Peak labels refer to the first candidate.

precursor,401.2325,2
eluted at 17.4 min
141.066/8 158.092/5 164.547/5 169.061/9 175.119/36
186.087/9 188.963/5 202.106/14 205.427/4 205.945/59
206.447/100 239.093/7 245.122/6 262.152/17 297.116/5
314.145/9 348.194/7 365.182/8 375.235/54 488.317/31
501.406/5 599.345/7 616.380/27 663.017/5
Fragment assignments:
y1 +R 175.119
y2 +S 262.152
y3 +L 375.235
y4 +I 488.317
y5 +Q 616.380
b2 +AN 186.087
b3 +Q 314.145
y2-17 245.122
y5-17 599.345
b2-17 169.061
b3-17 297.116
a2 158.092
Best match: ANQILSR
Match confidence: confident
Alternative assignments: -
Modified residues: none; Precursor error: -0.0 ppm; Backbone bonds with an ion: 5 of 6; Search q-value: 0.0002; Source protein: CRISPR system Cmr subunit Cmr5 (cmr5, Q8U1T0); Protein positions: 79-85; Precursor neutral mass: 800.450 Da

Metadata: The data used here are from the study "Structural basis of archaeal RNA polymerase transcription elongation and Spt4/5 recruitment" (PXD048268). The sample originates from Pyrococcus furiosus. Recorded for this sample: strain: HisOnly; material: His-tag affinity eluate from cell lysate; genotype: plasmid expressing 6xHis-tag only; treatment: pulldown bait: His-tag only (control); time: 12 hours growth; medium: half-strength SME with yeast extract, peptone, pyruvate; setting: 95 °C, anaerobic. For digestion, trypsin was used. The peptides were measured on Q Exactive HF.